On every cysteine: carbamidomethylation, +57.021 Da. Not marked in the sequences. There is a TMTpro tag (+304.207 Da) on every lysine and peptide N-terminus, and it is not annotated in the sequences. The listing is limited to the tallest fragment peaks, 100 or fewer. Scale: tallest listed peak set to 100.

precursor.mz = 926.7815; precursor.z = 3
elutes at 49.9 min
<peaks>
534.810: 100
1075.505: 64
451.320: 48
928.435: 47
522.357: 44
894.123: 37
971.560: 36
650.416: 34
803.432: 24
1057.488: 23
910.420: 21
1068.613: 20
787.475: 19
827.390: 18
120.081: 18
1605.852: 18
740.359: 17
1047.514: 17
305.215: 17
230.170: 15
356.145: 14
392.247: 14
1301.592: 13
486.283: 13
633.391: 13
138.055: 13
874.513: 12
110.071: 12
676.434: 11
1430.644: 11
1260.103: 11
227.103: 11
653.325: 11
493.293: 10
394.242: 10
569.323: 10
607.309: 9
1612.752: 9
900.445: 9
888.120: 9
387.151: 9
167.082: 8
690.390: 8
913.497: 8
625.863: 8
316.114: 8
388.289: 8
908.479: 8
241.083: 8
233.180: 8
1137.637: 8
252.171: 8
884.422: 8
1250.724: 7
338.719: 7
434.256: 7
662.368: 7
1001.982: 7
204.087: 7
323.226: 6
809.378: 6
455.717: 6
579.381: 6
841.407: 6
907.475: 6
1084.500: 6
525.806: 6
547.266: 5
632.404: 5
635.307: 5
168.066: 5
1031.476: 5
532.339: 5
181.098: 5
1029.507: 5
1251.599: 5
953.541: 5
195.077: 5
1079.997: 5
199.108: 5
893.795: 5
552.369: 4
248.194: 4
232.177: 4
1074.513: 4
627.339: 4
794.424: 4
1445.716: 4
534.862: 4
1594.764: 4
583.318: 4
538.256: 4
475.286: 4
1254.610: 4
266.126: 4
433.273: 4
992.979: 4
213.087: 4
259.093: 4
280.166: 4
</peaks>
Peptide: STCSSTFPEELS(ph)PPSHQAK (high, 99%)
Precursor error: -0.1 ppm
Share of listed intensity explained: 73%
Backbone bonds with an ion: 16 of 18
Measured neutral mass: 2777.323 Da
Termini: one end was not made by the enzyme
Identified fragments: 534.810: y7^2; 1075.505: b7; 451.320: y1; 928.435: b6; 522.357: y2; 894.123: precursor-H3PO4^3; 971.560: y6; 650.416: y3; 803.432: y12-H3PO4^2; 1057.488: b7-H2O; 910.420: b6-H2O; 1068.613: y7; 787.475: y4; 827.390: b5; 120.081: Imm-F; 1605.852: y12-H3PO4; 740.359: b4; 1047.514: a7; 305.215: intact tag; 356.145: int PEE; 392.247: b1; 1301.592: b9; 486.283: y6^2; 633.391: y3-NH3; 874.513: y5; 110.071: Imm-H; 1430.644: b10; 227.103: int PE; 653.325: b3; 493.293: b2; 394.242: y4^2; 569.323: y8-H3PO4^2; 1612.752: b12-H3PO4; 900.445: a6; 690.390: y10-H3PO4^2; 625.863: y9-H3PO4^2; 241.083: int EE-H2O; 1137.637: y8-H3PO4; 1250.724: y9-H3PO4; 809.378: b5-H2O; 525.806: y7-H2O^2; 547.266: int PPSHQ; 632.404: y3-H2O; 953.541: y6-H2O; 1079.997: b17-H3PO4^2; 199.108: int PE-CO; 475.286: b2-H2O; 266.126: int HQ; 259.093: int EE

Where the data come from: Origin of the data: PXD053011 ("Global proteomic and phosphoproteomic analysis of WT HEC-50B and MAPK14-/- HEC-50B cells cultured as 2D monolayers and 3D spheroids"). The sample was sourced from Homo sapiens. The sample: strain: HEC-50B; material: cells; time: 12 days culture; extract: phosphopeptides (Fe-NTA enrichment); mixed conditions: wild type and MAPK14 knockout, 2D monolayer and 3D spheroid; fraction: 2. Enzymatic digestion was performed using trypsin. Measured on Orbitrap Exploris 480 (HCD).